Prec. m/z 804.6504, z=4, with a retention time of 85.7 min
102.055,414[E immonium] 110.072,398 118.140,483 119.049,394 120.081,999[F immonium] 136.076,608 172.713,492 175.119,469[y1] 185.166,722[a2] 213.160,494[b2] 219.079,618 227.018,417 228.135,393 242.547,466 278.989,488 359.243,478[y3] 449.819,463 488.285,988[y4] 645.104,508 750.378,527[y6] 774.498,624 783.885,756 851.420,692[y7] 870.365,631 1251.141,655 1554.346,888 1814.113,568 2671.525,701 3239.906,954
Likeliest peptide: VIFDM[Oxidation]TGVTALNIASAMNGEELATFDELAR
Confidence in the match: 30%
Close rivals: VIFDMTGVTALNIASAM[Oxidation]NGEELATFDELAR (prob. 30%)
Localization is not certain.

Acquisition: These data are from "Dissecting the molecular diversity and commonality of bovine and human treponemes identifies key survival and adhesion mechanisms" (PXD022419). Recorded for this sample: material: cell pellet. Proteolysis: trypsin. The instrument was Q Exactive.